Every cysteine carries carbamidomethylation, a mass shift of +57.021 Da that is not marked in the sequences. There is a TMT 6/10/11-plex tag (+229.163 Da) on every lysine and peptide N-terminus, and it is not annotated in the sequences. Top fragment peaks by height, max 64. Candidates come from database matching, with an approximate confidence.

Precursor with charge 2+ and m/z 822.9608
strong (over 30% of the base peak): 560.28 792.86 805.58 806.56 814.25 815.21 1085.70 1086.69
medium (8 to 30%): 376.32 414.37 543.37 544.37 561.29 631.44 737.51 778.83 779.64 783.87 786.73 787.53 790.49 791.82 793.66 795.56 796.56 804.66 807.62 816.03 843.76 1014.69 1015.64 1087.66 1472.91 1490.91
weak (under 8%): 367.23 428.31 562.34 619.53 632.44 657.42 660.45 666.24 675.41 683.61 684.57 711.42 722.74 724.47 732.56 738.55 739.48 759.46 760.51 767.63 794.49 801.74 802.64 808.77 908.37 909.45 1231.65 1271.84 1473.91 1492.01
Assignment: ALPLLNYAPTTQN (0.65)
Marked peaks: b(2) at 414.37 | y(5)-NH3 at 543.37 | y(5)-NH3 isotope at 544.37 | y(5) at 560.28 | y(5) isotope at 561.29 | y(6) at 631.44 | y(6) isotope at 632.44 | b(5) at 737.51 | b(5) isotope at 738.55 | precursor-H2O++ at 814.25 | y(8) at 908.37 | b(7) at 1014.69 | b(7) isotope at 1015.64 | b(8) at 1085.70 | b(8) isotope at 1086.69 | y(11) at 1231.65

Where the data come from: Sample source (organism): Synechococcus elongatus PCC 7942 = FACHB-805. Conditions of this sample: strain: PCC 7942; time: dusk; extract: insoluble pellet fraction. Digested with trypsin. For these measurements the instrument was Orbitrap Fusion Lumos and fragmentation was done by CID. Fragment m/z values are accurate only to about 0.5.